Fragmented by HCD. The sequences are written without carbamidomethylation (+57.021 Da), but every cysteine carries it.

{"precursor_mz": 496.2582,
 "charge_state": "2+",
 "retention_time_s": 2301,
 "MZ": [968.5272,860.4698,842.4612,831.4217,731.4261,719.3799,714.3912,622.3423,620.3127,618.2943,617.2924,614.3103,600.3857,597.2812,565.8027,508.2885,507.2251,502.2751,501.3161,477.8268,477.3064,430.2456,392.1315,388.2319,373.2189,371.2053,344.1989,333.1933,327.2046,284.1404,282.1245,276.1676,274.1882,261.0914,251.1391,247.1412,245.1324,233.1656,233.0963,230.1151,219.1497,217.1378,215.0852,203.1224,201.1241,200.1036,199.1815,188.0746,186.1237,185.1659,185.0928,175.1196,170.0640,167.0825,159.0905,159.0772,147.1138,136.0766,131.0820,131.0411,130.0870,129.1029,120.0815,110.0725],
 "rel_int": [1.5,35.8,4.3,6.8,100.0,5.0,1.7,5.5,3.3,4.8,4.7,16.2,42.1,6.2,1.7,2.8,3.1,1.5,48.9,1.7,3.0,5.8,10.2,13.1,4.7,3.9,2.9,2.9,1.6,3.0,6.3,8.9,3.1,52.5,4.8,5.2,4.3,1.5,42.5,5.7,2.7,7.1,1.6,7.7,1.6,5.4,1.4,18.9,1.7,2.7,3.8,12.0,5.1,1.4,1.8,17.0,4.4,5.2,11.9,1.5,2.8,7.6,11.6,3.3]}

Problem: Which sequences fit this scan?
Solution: MEMVINVR (0.99)

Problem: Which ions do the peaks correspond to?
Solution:
- 175.12: y(1)
- 274.19: y(2)
- 388.23: y(3)
- 501.32: y(4)
- 600.39: y(5)
- 731.43: y(6)
- 860.47: y(7)
- 261.09: b(2)
- 392.13: b(3)
- 371.21: y(3)-NH3
- 842.46: y(7)-H2O
- 233.10: a(2)
- 327.20: internal VIN
- 344.20: internal MVI

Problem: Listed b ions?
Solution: b2 and b3.

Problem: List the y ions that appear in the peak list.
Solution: y1, y2, y3, y4, y5, y6 and y7.

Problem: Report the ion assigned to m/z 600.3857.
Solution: The peak at m/z 600.3857 is the ion y(5), which here means the last 5 residues (VINVR), charge 1+.